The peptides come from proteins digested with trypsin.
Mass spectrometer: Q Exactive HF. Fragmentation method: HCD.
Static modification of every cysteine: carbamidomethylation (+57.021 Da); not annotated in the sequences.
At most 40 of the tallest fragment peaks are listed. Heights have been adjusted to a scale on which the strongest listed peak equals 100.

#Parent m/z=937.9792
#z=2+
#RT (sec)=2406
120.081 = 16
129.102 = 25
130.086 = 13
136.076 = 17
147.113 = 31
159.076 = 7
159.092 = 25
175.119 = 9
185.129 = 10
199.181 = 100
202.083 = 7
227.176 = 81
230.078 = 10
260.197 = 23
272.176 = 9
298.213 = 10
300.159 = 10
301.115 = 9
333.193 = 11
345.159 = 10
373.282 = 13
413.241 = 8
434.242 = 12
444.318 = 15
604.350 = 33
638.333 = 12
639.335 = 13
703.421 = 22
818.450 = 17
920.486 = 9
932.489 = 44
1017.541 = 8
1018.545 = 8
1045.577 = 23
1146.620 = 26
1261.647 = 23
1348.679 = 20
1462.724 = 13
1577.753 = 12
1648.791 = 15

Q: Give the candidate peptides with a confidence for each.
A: ILADNSDTLNDVCALLK (prob. 99%)

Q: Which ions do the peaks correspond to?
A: 129.102 = y1-18 | 130.086 = y1-17 | 147.113 = y1 | 185.129 = internal LA | 199.181 = a2 | 202.083 = internal NS | 227.176 = b2 | 230.078 = internal DN | 260.197 = y2 | 298.213 = b3 | 300.159 = internal LAD | 301.115 = internal ADN | 345.159 = internal CAL | 373.282 = y3 | 413.241 = b4 | 444.318 = y4 | 604.350 = y5 | 703.421 = y6 | 818.450 = y7 | 932.489 = y8 | 1045.577 = y9 | 1146.620 = y10 | 1261.647 = y11 | 1348.679 = y12 | 1462.724 = y13 | 1577.753 = y14 | 1648.791 = y15

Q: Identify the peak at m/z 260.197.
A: m/z 260.197 represents y2, namely the last 2 residues (LK), charge 1+.

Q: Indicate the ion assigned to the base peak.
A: What appears at m/z 199.181 is a2, namely the first 2 residues (IL), charge 1+, minus CO.